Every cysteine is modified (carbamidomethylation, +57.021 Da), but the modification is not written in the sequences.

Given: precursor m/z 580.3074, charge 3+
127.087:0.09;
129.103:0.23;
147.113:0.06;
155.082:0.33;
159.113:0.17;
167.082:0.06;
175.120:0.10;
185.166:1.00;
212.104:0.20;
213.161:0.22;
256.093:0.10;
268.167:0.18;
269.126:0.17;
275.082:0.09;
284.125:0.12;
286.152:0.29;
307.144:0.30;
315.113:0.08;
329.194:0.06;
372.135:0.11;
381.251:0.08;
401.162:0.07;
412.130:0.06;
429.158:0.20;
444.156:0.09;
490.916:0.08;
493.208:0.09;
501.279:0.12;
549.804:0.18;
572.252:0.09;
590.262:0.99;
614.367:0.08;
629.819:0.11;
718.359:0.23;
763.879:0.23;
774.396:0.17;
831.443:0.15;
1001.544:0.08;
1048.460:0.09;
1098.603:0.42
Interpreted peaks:
y1 +K: 147.113
y2 +C: 307.144
y4 +GE: 493.208
y5 +P: 590.262
y6 +K: 718.359
y7 +I: 831.443
y9 +GI: 1001.544
y9 2+: 501.279
y10 +P: 1098.603
y10 2+: 549.804
y11 2+ +C: 629.819
y14 2+ +GPN: 763.879
b2 +LV: 213.161
y1-H2O: 129.103
y5-H2O: 572.252
a2: 185.166
GP-CO internal: 127.087
GP internal: 155.082
PN internal: 212.104
PGI internal: 268.167
GPN internal: 269.126
NC internal: 275.082
PGE internal: 284.125
CPG internal: 315.113
PNC internal: 372.135
PGII internal: 381.251
GPNC internal: 429.158
PGEC internal: 444.156
Best match: LVGPNCPGIIKPGECK [high]
Modifications: only the fixed ones
Molecular formula: C75H127N21O22S2
Calculated mass: 1737.8906 Da
Mass error: +5.6 ppm
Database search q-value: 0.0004
Protein: Succinate--CoA ligase [ADP/GDP-forming] subunit alpha, mitochondrial (MGAL_10B010943, A0A8B6FPV0)
Position in protein: 147-162
Species: Mytilus galloprovincialis

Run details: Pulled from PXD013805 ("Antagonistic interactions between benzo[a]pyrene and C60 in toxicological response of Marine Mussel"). Organism: Mytilus galloprovincialis. Marine mussels were exposed for 3 days to benzo[a]pyrene, fullerene (nC60) or mixtures of benzo[a]pyrene with 1 mg/L nC60, against a DMSO vehicle control, to study the interaction of the two contaminants. Label-free shotgun proteomics of digestive gland tissue (3 pooled mussels per replicate) was used alongside DNA damage biomarkers and chemical uptake measurements. Experimental condition: material: digestive gland. The enzyme used for digestion was trypsin. Run on LTQ Orbitrap Velos.